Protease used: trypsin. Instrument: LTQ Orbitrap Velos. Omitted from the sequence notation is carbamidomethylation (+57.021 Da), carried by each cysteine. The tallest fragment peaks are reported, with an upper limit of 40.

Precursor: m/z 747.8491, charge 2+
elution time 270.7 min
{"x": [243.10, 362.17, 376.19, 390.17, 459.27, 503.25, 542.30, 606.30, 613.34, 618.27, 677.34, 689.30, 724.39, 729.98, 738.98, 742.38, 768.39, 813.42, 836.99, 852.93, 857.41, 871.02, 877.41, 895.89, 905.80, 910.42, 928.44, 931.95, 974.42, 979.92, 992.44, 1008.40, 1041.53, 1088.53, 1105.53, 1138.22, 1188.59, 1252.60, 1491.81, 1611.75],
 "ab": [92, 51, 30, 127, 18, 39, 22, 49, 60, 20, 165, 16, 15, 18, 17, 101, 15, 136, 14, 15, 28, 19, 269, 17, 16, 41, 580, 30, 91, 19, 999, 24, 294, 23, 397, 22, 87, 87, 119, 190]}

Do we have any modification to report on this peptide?
Modified: yes (acetylation on the N-terminus and oxidation on M9).

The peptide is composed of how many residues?
It contains 13 residues.

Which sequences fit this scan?
[Acetyl]-AEFLDAEAM[Oxidation]NGIR, 99%

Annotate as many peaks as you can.
y4 (459.27), y5 (606.30), y6 (677.34), y8 (877.41), y9 (992.44), y10 (1105.53), y11 (1252.60), b2 (243.10), b3 (390.17), b4 (503.25), b5 (618.27), y5-CH4SO (542.30), y6-CH4SO (613.34), y7-CH4SO (742.38), y8-CH4SO (813.42), y9-CH4SO (928.44), y9-H2O (974.42), y10-CH4SO (1041.53), a3 (362.17), internal FLD (376.19)

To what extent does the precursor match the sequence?
A theoretical m/z of 747.8483 puts the error at +1.1 ppm.

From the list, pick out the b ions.
b2, b3, b4 and b5.